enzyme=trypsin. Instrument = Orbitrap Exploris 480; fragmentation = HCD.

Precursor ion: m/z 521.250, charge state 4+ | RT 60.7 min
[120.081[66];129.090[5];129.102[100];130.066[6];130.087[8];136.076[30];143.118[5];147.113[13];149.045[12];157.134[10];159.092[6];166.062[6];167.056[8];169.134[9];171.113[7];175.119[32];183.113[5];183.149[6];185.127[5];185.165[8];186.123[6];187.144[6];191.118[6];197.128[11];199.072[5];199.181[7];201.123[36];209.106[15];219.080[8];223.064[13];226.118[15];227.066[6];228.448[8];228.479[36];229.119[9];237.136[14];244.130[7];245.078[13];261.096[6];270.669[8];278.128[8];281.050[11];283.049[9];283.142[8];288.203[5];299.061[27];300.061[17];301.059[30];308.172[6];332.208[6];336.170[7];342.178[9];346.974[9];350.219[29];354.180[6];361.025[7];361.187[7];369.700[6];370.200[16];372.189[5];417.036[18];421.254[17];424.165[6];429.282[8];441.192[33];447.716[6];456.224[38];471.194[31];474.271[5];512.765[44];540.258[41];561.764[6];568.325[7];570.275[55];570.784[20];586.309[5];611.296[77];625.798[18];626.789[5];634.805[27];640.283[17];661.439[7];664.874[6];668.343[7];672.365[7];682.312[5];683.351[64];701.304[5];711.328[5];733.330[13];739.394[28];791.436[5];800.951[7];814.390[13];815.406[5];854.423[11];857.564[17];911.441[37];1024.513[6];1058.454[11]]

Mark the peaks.
y1+ +R (175.119), y2+ +C (278.128), y3+ +Y (441.192), y4+ +V (540.258), y5+ +A (611.296), y6+ +K (739.394), y6++ (370.200), y7+ +D (854.423), y8+ +G (911.441), y8++ (456.224), y9+ +L (1024.513), y9++ (512.765), y10++ +D (570.275), y11++ +E (634.805), b3+ +IVH (350.219), b4+ +A (421.254), b5+ +F (568.325), b6+ +D (683.351), b6++ (342.178), b7+ +M (814.390), b9+ +ED (1058.454), y3-NH3+ (424.165), y8-NH3++ (447.716), y10-NH3++ (561.764), y11-H2O++ (625.798), b3-H2O+ (332.208), a2+ (185.165), internal LG-CO (143.118), internal LG (171.113), internal DL-CO (201.123), internal ED-H2O (227.066), internal DL (229.119), internal VH (237.136), internal DK (244.130), internal ED (245.078), internal VHA (308.172), internal GDKA (372.189), immonium F (120.081), immonium Y (136.076)

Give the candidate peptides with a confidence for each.
IVHAFDMEDLGDKAVYCR (very strong, 99%)

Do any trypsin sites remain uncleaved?
Cleavage was missed after K13, for a total of 1.

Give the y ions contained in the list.
y1, y2, y3, y4, y5, y6, y7, y8, y9, y10 and y11.

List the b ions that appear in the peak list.
b3, b4, b5, b6, b7 and b9.

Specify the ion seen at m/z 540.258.
That's y4+ at m/z 540.258, in other words the last 4 residues (VYCR), charge 1+.